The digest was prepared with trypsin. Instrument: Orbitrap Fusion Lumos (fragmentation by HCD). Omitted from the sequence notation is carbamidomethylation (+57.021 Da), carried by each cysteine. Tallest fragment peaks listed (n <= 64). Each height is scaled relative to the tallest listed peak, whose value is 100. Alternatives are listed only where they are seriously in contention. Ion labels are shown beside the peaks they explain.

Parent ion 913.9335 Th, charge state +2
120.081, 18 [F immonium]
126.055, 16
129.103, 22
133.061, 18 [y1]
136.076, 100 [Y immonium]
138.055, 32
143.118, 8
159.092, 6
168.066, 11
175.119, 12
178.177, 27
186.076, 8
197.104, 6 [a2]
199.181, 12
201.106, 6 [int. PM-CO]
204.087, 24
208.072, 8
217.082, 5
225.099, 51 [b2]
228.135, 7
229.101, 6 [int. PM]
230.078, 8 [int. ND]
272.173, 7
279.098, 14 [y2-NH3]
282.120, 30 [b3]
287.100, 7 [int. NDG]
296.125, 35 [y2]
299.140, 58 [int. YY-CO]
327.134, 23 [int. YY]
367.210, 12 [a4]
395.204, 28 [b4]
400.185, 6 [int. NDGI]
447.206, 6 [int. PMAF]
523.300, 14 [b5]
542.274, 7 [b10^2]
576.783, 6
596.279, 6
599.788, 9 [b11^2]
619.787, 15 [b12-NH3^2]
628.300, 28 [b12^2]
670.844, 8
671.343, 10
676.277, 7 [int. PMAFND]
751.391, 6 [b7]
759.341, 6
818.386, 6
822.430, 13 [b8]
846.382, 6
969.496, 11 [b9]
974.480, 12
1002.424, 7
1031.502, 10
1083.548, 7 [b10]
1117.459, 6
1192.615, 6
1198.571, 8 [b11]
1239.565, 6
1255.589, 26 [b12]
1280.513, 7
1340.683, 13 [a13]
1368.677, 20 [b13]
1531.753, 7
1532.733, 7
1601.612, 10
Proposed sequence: SHGLKPMAFNDGIYYN
Match confidence: firm, 99%
Calculated mass: 1825.8458 Da
Intensity explained: 65%
Bond coverage: 13 of 15
Precursor neutral mass: 1825.852 Da